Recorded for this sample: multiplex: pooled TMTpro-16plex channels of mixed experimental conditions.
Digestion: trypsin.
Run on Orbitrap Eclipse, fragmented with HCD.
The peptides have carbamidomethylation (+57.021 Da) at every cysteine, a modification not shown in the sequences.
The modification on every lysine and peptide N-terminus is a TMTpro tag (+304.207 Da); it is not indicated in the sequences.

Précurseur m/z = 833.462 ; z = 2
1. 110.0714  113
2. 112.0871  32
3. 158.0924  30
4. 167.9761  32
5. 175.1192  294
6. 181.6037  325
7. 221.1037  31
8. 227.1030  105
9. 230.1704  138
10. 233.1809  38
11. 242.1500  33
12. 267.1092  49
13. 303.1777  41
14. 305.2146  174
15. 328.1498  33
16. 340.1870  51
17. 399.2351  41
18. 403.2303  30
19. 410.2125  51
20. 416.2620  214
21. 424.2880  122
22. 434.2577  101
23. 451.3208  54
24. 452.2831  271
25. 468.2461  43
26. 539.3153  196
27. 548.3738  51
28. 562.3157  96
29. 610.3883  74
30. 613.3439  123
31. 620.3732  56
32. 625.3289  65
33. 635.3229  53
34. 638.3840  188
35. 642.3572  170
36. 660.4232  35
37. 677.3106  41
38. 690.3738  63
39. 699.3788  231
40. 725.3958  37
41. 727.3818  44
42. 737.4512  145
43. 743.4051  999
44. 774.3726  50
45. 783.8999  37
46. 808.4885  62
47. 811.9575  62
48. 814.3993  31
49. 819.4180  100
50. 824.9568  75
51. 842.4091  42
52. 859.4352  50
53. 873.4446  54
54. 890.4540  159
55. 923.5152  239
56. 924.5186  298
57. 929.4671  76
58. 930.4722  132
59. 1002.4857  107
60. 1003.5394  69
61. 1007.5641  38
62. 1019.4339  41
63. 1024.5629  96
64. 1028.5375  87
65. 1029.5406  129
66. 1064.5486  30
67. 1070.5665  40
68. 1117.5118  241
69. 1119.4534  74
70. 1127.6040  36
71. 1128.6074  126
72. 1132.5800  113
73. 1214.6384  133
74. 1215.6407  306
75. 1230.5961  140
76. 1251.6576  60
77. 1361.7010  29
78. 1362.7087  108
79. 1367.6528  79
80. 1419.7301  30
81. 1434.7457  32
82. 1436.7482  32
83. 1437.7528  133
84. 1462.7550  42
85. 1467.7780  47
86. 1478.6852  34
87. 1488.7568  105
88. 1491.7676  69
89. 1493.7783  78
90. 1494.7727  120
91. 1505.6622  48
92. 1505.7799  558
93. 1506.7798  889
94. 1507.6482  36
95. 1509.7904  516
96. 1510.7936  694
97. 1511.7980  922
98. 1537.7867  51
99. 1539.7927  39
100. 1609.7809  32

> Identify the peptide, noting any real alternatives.
- FSVVADTPELQR (prob. 99%)

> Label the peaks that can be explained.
{"y1": 175.1192, "y2": 303.1777, "y3": 416.2620, "y5": 642.3572, "y6": 743.4051, "y8": 929.4671, "y9": 1028.5375, "y10": 1127.6040, "y11": 1214.6384, "b1": 452.2831, "b2": 539.3153, "b3": 638.3840, "b4": 737.4512, "b5": 808.4885, "b6": 923.5152, "b7": 1024.5629, "y1-NH3": 158.0924, "y3-NH3": 399.2351, "y5-NH3": 625.3289, "y6-H2O": 725.3958, "b3-H2O": 620.3732, "a1": 424.2880, "a3": 610.3883, "int TPE": 328.1498, "int PEL": 340.1870, "int PELQ": 468.2461, "immonium R-NH3": 112.0871, "tag ion": 305.2146}

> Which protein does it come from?
LIM and SH3 domain protein 1 (Lasp1, Q61792), residues 98 to 109.